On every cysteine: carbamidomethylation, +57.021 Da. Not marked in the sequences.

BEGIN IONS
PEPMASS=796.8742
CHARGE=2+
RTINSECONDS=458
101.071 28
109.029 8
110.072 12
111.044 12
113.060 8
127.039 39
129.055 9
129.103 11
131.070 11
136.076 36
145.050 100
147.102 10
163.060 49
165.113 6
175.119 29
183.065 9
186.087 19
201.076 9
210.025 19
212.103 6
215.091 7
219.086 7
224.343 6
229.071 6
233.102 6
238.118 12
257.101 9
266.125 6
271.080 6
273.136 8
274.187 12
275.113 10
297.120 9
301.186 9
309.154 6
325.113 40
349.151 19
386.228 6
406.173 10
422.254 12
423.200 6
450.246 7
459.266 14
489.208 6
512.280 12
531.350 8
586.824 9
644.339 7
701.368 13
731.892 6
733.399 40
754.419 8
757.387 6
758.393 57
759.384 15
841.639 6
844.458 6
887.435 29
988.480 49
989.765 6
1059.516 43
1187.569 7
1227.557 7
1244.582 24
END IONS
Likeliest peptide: YGQGQATEGGGQGQVR
Conf.: firm
Other possibilities: none
Molecular formula: C64H101N23O25
Calculated mass: 1591.7339 Da
Precursor mass error: -0.0 ppm
Bond coverage: 11 of 15
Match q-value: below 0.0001
Neutral mass: 1591.734 Da
Order not fixed by the main ion series: Y1-Q3, G11-Q12, G13-Q14
Labelled peaks:
101.071  imm(Q)
136.076  imm(Y)
175.119  y1
274.187  y2
349.151  b3
406.173  b4
459.266  y4
644.339  y6
701.368  y7
758.393  y8
887.435  y9
988.480  y10
1059.516  y11
1187.569  y12
1227.557  y13-NH3
1244.582  y13

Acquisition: The sample was obtained from Chlamydomonas reinhardtii. Recorded for this sample: strain: 21gr (CC-1690, mt+); genotype: wild type; material: cilia. The sample was digested using trypsin. Instrument: Q Exactive HF; fragmentation: HCD.